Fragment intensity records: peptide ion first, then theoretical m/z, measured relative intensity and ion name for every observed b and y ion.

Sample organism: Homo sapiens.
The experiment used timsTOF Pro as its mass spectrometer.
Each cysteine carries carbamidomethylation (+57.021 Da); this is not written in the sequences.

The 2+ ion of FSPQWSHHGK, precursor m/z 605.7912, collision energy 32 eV
235.108 : 94 <b2+>; 460.219 : 64 <b4+>; 565.284 : 100 <y5+>; 733.330 : 59 <b6+>; 751.363 : 61 <y6+>; 879.422 : 49 <y7+>; 976.475 : 58 <y8+>

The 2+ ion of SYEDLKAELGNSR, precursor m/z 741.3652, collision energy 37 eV
380.145 : 64 <b3+>; 495.172 : 36 <b4+>; 546.299 : 63 <y5+>; 608.256 : 82 <b5+>; 675.342 : 55 <y6+>; 746.379 : 100 <y7+>; 874.474 : 70 <y8+>; 1049.515 : 53 <b9+>;
1102.585 : 55 <y10+>

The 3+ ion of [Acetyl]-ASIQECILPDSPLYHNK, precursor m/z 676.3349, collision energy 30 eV
398.215 : 44 <y3+>; 561.278 : 54 <y4+>; 728.866 : 100 <y12++>; 844.387 : 49 <b7+>

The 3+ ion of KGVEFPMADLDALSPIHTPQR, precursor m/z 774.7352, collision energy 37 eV
400.230 : 81 <y3+>; 414.235 : 83 <b4+>; 424.741 : 80 <y7++>; 501.278 : 59 <y4+>; 524.799 : 81 <y9++>; 561.303 : 43 <b5+>; 602.289 : 84 <b11++>; 637.808 : 88 <b12++>;
638.337 : 51 <y5+>; 694.350 : 34 <b13++>; 737.866 : 38 <b14++>; 751.421 : 36 <y6+>; 767.405 : 43 <y14++>; 848.474 : 75 <y7+>; 860.433 : 57 <b8+>; 881.451 : 37 <y16++>;
935.506 : 16 <y8+>; 954.985 : 76 <y17++>; 975.460 : 86 <b9+>; 1019.507 : 100 <y18++>; 1048.590 : 43 <y9+>; 1069.041 : 50 <y19++>; 1074.543 : 30 <b20++>; 1088.544 : 89 <b10+>;
1119.627 : 43 <y10+>; 1203.571 : 15 <b11+>; 1234.654 : 46 <y11+>; 1274.609 : 41 <b12+>; 1387.693 : 35 <b13+>

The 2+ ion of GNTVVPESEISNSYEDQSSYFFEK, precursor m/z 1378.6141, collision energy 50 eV
273.119 : 54 <b3+>; 372.188 : 45 <b4+>; 423.224 : 54 <y3+>; 471.256 : 55 <b5+>; 570.292 : 39 <y4+>; 733.356 : 23 <y5+>; 907.420 : 40 <y7+>; 913.426 : 32 <b9+>;
1026.510 : 100 <b10+>; 1150.505 : 25 <y9+>; 1314.617 : 49 <b13+>

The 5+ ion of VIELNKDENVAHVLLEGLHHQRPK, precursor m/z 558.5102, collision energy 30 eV
333.196 : 58 <y5++>; 401.725 : 36 <y6++>; 486.778 : 71 <y8++>; 528.325 : 21 <y4+>; 551.299 : 27 <y9++>; 607.841 : 60 <y10++>; 664.383 : 62 <y11++>; 665.384 : 62 <y5+>;
713.917 : 100 <y12++>; 782.447 : 49 <y13++>; 802.443 : 79 <y6+>; 817.966 : 46 <y14++>; 867.500 : 64 <y15++>; 972.549 : 23 <y8+>; 1055.537 : 39 <b9+>; 1101.591 : 65 <y9+>;
1214.675 : 77 <y10+>; 1327.759 : 10 <y11+>

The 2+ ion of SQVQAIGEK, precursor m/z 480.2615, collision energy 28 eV
216.098 : 47 <b2+>; 276.155 : 37 <y2+>; 333.177 : 29 <y3+>; 446.261 : 33 <y4+>; 514.262 : 22 <b5+>; 517.298 : 32 <y5+>; 627.346 : 42 <b6+>; 645.357 : 38 <y6+>;
744.425 : 100 <y7+>; 813.410 : 21 <b8+>; 872.484 : 10 <y8+>

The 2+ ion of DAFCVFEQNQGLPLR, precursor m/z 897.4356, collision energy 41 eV
334.140 : 8 <b3+>; 385.256 : 100 <y3+>; 494.170 : 35 <b4+>; 498.340 : 12 <y4+>; 555.361 : 21 <y5+>; 593.239 : 34 <b5+>; 683.420 : 9 <y6+>; 740.307 : 20 <b6+>;
797.463 : 21 <y7+>; 869.350 : 3 <b7+>; 925.521 : 39 <y8+>; 997.408 : 8 <b8+>; 1054.564 : 46 <y9+>; 1111.451 : 5 <b9+>; 1201.632 : 41 <y10+>; 1239.510 : 6 <b10+>;
1296.531 : 7 <b11+>; 1300.701 : 23 <y11+>; 1409.615 : 8 <b12+>; 1460.731 : 8 <y12+>

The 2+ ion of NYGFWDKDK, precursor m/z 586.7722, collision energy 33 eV
335.135 : 43 <b3+>; 390.235 : 65 <y3+>; 505.262 : 95 <y4+>; 691.341 : 100 <y5+>; 838.409 : 66 <y6+>; 895.431 : 24 <y7+>; 911.405 : 35 <b7+>; 1058.494 : 69 <y8+>

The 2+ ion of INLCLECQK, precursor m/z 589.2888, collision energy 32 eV
341.218 : 86 <b3+>; 677.329 : 18 <y5+>; 837.359 : 100 <y6+>; 950.443 : 10 <y7+>; 1064.486 : 79 <y8+>

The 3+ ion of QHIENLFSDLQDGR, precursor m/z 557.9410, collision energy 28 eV
232.140 : 48 <y2+>; 294.659 : 74 <y5++>; 347.167 : 45 <y3+>; 475.226 : 64 <y4+>; 508.251 : 56 <b4+>; 588.310 : 43 <y5+>; 622.294 : 33 <b5+>; 647.307 : 46 <y11++>;
703.337 : 49 <y6+>; 735.378 : 87 <b6+>; 790.369 : 100 <y7+>; 882.447 : 5 <b7+>; 937.437 : 77 <y8+>; 1197.590 : 37 <b10+>

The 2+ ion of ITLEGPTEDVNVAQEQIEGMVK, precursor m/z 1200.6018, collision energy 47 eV
377.222 : 95 <y3+>; 563.286 : 94 <y5+>; 676.370 : 72 <y6+>; 804.428 : 69 <y7+>; 841.430 : 100 <b8+>; 933.471 : 82 <y8+>; 956.457 : 53 <b9+>; 1055.526 : 69 <b10+>;
1061.530 : 43 <y9+>; 1132.567 : 74 <y10+>; 1231.635 : 74 <y11+>; 1268.637 : 10 <b12+>